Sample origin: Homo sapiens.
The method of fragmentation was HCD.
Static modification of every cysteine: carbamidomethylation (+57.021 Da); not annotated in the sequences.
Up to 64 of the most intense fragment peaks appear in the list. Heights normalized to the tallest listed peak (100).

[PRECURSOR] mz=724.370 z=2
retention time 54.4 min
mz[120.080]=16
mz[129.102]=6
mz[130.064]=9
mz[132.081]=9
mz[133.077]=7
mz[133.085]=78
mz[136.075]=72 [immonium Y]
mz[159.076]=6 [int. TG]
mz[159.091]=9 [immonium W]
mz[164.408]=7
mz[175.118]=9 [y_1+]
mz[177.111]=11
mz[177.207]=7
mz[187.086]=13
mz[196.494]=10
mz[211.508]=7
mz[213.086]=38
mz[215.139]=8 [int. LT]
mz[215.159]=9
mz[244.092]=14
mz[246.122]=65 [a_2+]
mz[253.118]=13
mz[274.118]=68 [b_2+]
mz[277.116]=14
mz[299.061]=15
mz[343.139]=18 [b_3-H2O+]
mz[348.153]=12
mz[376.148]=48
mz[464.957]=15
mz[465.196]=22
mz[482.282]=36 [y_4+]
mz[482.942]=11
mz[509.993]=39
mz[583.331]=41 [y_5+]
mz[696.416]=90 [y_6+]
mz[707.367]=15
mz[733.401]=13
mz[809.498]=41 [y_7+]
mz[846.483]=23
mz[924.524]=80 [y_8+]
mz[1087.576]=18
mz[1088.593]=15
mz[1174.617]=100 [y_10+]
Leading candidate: SWSYDILTGHIR
ID confidence: 99%
PTMs: none | Monoisotopic mass: 1446.7256 Da | Bonds covered: 7 of 11 | Observed mass: 1446.725 Da | Order not fixed by the main ion series: S1-W2, S3-Y4, G9-I11